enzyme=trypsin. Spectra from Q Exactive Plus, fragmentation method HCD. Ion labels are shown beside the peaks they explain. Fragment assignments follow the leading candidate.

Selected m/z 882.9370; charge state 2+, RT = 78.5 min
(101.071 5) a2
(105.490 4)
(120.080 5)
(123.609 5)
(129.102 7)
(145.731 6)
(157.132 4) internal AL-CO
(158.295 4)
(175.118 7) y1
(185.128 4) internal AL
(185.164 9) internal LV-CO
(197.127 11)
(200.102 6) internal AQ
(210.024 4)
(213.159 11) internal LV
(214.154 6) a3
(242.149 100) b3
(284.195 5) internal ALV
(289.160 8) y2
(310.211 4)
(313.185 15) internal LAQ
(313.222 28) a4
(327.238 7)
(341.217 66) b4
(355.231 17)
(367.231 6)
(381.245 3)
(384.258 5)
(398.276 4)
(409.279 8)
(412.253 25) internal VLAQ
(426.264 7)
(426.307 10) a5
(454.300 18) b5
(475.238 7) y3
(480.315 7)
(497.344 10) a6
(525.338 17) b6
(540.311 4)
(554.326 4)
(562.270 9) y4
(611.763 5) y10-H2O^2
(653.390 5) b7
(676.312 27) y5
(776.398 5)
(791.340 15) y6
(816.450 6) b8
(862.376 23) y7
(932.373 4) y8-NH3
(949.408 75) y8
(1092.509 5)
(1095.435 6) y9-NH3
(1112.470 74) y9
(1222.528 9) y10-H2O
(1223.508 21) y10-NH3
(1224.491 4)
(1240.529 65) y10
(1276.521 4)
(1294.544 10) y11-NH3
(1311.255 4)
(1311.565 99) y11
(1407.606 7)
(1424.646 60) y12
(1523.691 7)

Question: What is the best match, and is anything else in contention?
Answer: GALVLAQYSADNSWNR (99%)

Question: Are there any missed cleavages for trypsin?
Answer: None.

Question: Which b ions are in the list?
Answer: b3, b4, b5, b6, b7 and b8.

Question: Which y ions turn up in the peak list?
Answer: y1, y2, y3, y4, y5, y6, y7, y8, y9, y10, y11 and y12.

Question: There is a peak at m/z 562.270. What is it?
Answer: It is y4 at m/z 562.270: the last 4 residues (SWNR), charge 1+.